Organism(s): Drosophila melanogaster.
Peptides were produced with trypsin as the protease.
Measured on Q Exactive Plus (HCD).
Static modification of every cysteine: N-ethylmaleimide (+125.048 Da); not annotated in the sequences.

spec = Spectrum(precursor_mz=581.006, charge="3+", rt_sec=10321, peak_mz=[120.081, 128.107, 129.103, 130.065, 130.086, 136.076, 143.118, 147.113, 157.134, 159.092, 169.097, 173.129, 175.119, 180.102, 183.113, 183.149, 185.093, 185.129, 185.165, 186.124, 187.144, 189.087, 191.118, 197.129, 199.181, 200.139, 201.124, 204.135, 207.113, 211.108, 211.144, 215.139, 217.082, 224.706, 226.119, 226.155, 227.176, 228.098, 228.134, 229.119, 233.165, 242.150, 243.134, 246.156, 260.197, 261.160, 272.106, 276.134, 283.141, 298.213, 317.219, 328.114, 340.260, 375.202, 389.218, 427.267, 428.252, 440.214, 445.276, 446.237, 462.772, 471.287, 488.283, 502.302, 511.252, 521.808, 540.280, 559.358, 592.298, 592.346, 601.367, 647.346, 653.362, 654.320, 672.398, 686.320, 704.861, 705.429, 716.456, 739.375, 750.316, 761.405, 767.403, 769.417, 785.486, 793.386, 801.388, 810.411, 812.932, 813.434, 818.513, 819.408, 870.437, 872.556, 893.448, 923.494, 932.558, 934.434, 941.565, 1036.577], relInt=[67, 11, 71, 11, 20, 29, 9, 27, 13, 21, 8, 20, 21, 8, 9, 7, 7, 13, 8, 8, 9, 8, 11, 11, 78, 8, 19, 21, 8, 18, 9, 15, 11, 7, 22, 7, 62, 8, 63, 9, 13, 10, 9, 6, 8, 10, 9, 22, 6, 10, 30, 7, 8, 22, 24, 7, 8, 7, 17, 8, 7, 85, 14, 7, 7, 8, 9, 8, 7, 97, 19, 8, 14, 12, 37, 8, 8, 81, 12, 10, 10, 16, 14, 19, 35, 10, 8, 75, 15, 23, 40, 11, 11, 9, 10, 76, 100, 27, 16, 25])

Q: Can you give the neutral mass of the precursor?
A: It is 1739.996 Da, since (m/z − 1.00728) × 3 gives that value.

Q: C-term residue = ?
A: Lysine [K].

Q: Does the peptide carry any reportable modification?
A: No, there is none to report.

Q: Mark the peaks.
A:
  147.113 y(1) +K
  204.135 y(2) +G
  317.219 y(3) +L
  445.276 y(4) +Q
  592.346 y(5) +F
  705.429 y(6) +I
  818.513 y(7) +I
  739.375 b(8)
  810.411 b(9) +A
  923.494 b(10) +I
  1036.577 b(11) +I
  130.086 y(1)-NH3
  186.124 y(2)-H2O
  427.267 y(4)-H2O
  428.252 y(4)-NH3
  793.386 b(9)-NH3
  129.103 a(2)
  298.213 int AII
  340.260 int III
  389.218 int IFQ
  446.237 int FQLG
  502.302 int IIFQ
  120.081 immonium F

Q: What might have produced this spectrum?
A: GVNGPKADAIIIFQLGK [99%]

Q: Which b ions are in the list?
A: b8, b9, b10 and b11.